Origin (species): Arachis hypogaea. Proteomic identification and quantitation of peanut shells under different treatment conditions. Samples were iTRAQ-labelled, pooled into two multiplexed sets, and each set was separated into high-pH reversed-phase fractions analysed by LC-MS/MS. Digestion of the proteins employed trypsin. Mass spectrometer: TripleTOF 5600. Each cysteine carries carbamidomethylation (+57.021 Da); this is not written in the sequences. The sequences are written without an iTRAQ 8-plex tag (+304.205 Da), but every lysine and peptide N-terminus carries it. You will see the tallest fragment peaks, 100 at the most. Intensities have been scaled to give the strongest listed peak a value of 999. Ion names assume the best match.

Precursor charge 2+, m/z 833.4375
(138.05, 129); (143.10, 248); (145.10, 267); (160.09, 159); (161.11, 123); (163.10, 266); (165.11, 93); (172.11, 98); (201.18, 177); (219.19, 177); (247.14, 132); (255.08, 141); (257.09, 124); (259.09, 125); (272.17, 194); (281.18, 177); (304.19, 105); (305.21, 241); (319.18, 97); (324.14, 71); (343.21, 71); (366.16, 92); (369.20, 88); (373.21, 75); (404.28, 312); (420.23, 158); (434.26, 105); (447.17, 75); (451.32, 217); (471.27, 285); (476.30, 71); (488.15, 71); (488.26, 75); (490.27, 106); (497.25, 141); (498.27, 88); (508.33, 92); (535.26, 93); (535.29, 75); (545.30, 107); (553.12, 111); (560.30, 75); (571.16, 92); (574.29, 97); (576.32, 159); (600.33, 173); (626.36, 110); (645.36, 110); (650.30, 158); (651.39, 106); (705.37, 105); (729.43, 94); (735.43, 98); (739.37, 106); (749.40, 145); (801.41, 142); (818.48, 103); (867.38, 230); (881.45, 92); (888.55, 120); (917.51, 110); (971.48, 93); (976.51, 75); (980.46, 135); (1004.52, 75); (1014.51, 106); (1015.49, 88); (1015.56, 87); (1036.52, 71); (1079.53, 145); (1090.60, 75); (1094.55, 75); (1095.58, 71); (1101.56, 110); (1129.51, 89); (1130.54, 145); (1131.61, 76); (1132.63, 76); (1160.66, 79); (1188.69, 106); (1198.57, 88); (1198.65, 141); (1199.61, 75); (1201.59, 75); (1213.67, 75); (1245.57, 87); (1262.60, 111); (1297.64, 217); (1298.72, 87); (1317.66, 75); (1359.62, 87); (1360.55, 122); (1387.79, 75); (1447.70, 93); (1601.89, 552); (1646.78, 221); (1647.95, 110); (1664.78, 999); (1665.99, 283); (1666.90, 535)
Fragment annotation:
m/z 404.28: b1
m/z 576.32: b3
m/z 650.30: y6
m/z 1262.60: y12
m/z 917.51: b6
m/z 705.37: b4
m/z 535.26: y5
m/z 1245.57: y12-NH3
m/z 1131.61: b8
Match: VGDELVVDGGM(+15.99)VR (prob. 90%)
Mods: oxidation on M11 | Calculated mass: 1664.8710 Da | Precursor error: -6.3 ppm | Matched intensity: 9% | Cleavages seen: 6 of 12 | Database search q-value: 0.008 | Neutral mass: 1664.860 Da | Residues the ladder does not order: G2-D3, L5-V6, G9-R13